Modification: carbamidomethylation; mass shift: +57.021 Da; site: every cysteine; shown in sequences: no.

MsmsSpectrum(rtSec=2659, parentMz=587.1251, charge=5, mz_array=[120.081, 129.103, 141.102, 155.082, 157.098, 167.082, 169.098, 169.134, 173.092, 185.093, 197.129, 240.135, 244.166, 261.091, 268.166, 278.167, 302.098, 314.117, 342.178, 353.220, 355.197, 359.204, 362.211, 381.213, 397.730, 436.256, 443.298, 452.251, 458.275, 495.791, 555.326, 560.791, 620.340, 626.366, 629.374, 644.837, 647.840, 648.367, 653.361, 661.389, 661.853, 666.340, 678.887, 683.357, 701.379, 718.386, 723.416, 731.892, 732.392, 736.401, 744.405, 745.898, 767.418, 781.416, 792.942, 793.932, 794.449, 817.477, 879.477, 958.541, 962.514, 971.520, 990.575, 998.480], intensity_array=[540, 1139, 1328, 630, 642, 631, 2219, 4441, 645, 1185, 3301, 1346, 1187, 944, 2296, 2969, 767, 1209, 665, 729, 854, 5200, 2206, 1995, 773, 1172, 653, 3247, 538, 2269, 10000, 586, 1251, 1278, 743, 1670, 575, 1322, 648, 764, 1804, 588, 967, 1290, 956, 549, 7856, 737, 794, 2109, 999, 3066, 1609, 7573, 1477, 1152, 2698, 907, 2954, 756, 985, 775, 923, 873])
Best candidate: LPGSLGQSEEKPVPAAPVPSPVAPAPVPSR (0.99)
Formula: C132H215N35O40
Theoretical neutral mass: 2930.5866 Da
From protein: Jupiter microtubule associated homolog 1 (JPT1, Q9UK76)
Protein's organism: Homo sapiens
Order not fixed by the main ion series: L1-G3, L5-Q7, S8-E10, K11-V13, P14-A15, P17-V18, P19-S20, P21-V22, P28-R30
Explained peaks: [(141.102, "int PA-CO"), (155.082, "int PG"), (157.098, "int PS-CO"), (167.082, "int PS-H2O"), (169.098, "int PA"), (169.134, "int PV-CO"), (185.093, "int PS"), (197.129, "int PV"), (240.135, "int PAA"), (268.166, "b3"), (278.167, "y5^2"), (342.178, "y3-NH3"), (355.197, "b4"), (359.204, "y3"), (362.211, "y7^2"), (381.213, "int PVPS"), (397.730, "y8^2"), (436.256, "int PVPAA"), (452.251, "int PSPVA"), (458.275, "y4"), (495.791, "y10^2"), (555.326, "y5"), (626.366, "y6"), (653.361, "b7"), (661.853, "b13^2"), (701.379, "b14-H2O^2"), (723.416, "y7"), (745.898, "b15^2"), (781.416, "b16^2"), (794.449, "y8"), (879.477, "b18^2"), (962.514, "b20-H2O^2"), (971.520, "b20^2"), (990.575, "y10"), (998.480, "b10")]

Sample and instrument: Source species: Homo sapiens. Fragmentation | HCD.